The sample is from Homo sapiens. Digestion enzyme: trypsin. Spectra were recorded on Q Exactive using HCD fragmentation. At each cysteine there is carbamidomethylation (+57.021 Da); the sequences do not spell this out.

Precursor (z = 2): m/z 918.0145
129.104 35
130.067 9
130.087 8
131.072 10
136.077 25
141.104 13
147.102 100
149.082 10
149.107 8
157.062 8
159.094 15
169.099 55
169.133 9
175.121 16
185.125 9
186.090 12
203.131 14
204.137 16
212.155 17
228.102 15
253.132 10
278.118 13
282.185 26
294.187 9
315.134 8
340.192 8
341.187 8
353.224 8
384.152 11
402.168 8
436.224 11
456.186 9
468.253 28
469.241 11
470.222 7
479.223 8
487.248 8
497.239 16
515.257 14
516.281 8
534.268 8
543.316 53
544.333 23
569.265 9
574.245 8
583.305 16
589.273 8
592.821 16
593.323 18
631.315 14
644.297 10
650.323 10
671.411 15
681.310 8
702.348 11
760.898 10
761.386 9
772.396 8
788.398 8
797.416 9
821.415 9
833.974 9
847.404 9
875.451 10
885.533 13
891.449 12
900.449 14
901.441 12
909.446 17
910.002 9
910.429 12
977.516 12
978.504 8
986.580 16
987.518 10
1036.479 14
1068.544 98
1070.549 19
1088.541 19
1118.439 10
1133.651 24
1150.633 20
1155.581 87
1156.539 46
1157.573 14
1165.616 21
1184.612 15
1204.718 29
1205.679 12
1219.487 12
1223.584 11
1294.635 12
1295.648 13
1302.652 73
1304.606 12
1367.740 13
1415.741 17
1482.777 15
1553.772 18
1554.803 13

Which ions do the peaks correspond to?
b(2): 169.10
y(5): 543.32
y(1)-H2O: 129.10
b(5): 468.25
b(3): 282.19
imm. Y: 136.08
y(10): 1133.65
y(9): 986.58
y(2): 204.14
y(13): 1482.78
y(6): 671.41
b(6): 631.32
y(12): 1367.74
a(2): 141.10
y(8): 885.53
b(7): 702.35
b(4): 353.22
y(1)-NH3: 130.09

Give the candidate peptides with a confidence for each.
PAIADYAFTTLKPELGK (prob. 0.99)

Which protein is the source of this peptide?
GTP-binding protein 10 (GTPBP10, A4D1E9), residues 173 to 189.

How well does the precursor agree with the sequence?
A theoretical m/z of 918.0011 puts the error at +14.6 ppm.